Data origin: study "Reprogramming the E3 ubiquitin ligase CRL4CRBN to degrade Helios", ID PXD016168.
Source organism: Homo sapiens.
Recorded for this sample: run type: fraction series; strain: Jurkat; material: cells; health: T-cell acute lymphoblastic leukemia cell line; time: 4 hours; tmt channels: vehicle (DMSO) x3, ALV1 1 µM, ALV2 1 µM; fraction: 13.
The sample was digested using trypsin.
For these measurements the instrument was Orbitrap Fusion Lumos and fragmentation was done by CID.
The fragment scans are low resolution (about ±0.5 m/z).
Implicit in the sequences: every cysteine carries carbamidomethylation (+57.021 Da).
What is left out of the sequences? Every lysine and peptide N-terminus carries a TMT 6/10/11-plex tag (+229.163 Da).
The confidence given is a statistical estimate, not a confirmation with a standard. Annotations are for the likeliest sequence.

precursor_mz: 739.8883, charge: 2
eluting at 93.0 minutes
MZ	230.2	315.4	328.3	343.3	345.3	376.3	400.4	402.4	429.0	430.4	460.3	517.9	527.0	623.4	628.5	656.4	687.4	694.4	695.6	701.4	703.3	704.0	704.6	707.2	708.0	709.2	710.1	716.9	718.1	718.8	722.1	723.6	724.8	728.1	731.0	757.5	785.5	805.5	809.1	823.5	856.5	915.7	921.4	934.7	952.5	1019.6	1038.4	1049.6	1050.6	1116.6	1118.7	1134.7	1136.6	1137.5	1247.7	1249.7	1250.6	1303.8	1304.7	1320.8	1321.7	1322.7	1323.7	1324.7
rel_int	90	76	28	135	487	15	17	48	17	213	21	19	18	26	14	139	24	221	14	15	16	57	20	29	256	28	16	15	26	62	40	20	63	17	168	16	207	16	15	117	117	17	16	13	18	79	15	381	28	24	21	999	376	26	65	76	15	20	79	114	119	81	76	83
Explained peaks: y3 +LGR at 345.3; y4 +D at 460.3; y5 +Y at 623.4; y6 +A at 694.4; y7 +E at 823.5; y9 +PE at 1049.6; y10 +S at 1136.6; b1 +L at 343.3; b2 +S at 430.4; b4 +PE at 656.4; b5 +E at 785.5; b6 +A at 856.5; b7 +Y at 1019.6; b8 +D at 1134.7; b9 +L at 1247.7; b10 +G at 1304.7; y3-NH3 at 328.3; y10-H2O at 1118.7; b8-H2O at 1116.6; a1 at 315.4; a2 at 402.4; precursor-H2O++ at 731.0; y6 isotope at 695.6; y9 isotope at 1050.6; y10 isotope at 1137.5
Peptide call: LSPEEAYDLGR (firm, 99%)
PTMs: only the fixed ones; Calculated mass: 1477.7616 Da; Explained intensity: 72%; Cleavages seen: 9 of 10; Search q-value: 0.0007; From protein: Proteasome subunit beta type-8 (PSMB8, P28062); Protein positions: 219-229; Neutral mass: 1477.762 Da; Cleavage: one end was not made by the enzyme; Order taken from the database: P3-E4